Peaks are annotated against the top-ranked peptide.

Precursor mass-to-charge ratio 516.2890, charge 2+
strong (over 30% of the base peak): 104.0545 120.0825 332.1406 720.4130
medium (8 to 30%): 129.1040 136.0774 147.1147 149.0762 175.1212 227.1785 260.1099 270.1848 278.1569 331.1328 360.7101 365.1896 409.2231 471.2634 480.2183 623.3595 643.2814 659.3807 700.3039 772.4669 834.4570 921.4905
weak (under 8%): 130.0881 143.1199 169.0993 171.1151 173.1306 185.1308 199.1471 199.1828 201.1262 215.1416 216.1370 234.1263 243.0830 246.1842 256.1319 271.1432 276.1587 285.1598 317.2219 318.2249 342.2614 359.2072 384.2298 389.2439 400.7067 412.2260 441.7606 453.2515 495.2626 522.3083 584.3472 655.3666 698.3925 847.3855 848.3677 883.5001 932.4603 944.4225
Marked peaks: immonium M 104.05, y1-H2O+ 129.10, y1-NH3+ 130.09, y1+ 147.11, b2-NH3+ 243.08, b2+ 260.11, internal GNV 271.14, y2+ 276.16, internal LGN 285.16, internal LGNV 384.23, y3+ 389.24, y8-H2O++ 441.76, y5-H2O+ 584.35, y6+ 659.38, y7+ 772.47, y8-NH3+ 883.50
First choice: MQLGNVIEK
Chance of being right: 99%
Modified residues: none
Mass error: +14.8 ppm
Backbone bonds with an ion: 5 of 8
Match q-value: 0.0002
Neutral mass: 1030.563 Da
Stretches of unproven order: M1-Q2, G4-V6

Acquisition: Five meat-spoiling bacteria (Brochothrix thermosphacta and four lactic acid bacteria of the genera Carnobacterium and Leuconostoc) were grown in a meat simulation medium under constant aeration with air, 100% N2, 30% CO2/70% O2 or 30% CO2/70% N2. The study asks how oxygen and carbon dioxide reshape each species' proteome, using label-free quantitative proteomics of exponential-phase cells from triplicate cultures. Recorded for this sample: material: bacterial cells; medium: meat simulation medium; time: exponential growth phase. For digestion, trypsin was used. These are HCD spectra acquired on Q Exactive HF-X.